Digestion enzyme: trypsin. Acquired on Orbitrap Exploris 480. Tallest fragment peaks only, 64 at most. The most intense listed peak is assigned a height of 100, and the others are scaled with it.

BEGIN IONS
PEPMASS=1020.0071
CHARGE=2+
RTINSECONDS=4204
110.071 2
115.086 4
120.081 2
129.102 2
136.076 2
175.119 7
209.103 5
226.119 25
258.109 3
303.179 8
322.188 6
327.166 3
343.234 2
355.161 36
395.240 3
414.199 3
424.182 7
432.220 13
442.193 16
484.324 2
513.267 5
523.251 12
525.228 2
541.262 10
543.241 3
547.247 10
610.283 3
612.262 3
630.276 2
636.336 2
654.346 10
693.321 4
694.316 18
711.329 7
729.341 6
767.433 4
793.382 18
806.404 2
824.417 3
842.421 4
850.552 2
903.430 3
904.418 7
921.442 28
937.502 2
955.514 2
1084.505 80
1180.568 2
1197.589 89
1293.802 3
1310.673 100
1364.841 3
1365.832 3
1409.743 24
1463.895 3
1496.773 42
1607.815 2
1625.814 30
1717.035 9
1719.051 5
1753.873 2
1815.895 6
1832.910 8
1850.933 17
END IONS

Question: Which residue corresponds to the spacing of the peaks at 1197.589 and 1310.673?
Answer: The distance between the peaks is 113.084, which fits the residue mass of leucine or isoleucine (L/I), 113.084.

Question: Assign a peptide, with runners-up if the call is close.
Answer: TSPQESVILYQVFDEQR
Estimated confidence: high

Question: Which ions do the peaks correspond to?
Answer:
m/z 120.08: imm(F)
m/z 136.08: imm(Y)
m/z 175.12: y1
m/z 226.12: PQ internal
m/z 258.11: QE internal
m/z 303.18: y2
m/z 355.16: PQE internal
m/z 414.20: b4
m/z 432.22: y3
m/z 442.19: SPQE internal
m/z 525.23: b5-H2O
m/z 541.26: PQESV internal
m/z 543.24: b5
m/z 547.25: y4
m/z 612.26: b6-H2O
m/z 630.28: b6
m/z 654.35: PQESVI internal
m/z 694.32: y5
m/z 711.33: b7-H2O
m/z 729.34: b7
m/z 793.38: y6
m/z 824.42: b8-H2O
m/z 842.42: b8
m/z 903.43: y7-H2O
m/z 904.42: y7-NH3
m/z 921.44: y7
m/z 937.50: b9-H2O
m/z 955.51: b9
m/z 1084.51: y8
m/z 1180.57: y9-NH3
m/z 1197.59: y9
m/z 1310.67: y10
m/z 1409.74: y11
m/z 1496.77: y12
m/z 1625.81: y13
m/z 1753.87: y14
m/z 1832.91: y15-H2O
m/z 1850.93: y15

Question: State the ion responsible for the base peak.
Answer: m/z 1310.673 is due to y10, that is, the last 10 residues (ILYQVFDEQR), charge 1+.